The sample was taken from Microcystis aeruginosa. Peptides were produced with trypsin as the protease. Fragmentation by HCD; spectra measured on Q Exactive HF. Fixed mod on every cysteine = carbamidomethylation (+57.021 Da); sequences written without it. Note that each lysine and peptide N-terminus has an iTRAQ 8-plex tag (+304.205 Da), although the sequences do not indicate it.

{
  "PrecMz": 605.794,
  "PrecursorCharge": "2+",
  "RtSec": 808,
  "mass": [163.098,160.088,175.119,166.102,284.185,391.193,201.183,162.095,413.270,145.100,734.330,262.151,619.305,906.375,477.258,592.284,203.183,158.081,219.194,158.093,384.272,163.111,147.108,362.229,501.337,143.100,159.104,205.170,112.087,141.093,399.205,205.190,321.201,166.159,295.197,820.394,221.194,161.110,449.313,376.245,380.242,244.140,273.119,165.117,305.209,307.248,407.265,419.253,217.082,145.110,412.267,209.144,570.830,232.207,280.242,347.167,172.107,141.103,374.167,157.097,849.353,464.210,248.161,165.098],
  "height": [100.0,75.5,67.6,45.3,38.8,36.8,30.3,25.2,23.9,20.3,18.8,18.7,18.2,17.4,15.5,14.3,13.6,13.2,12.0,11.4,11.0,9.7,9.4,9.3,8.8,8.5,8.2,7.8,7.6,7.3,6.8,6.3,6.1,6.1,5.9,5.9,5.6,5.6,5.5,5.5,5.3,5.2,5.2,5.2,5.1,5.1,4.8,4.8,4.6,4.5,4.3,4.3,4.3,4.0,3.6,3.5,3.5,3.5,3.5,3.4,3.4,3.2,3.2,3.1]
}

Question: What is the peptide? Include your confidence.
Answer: GN[Deamidated]DIDTDR [very high]

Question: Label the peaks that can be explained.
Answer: 112.087 imm(R-NH3), 158.093 y1-NH3, 175.119 y1, 273.119 y2-NH3, 305.209 intact tag, 362.229 b1, 374.167 y3-NH3, 391.193 y3, 477.258 b2, 592.284 b3, 619.305 y5, 734.330 y6, 820.394 b5, 849.353 y7

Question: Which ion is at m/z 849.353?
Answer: The peak at m/z 849.353 is the ion y7, which here means the last 7 residues (NDIDTDR), charge 1+.

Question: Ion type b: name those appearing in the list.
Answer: b1, b2, b3 and b5.

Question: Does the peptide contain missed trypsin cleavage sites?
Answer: Missed cleavages: none.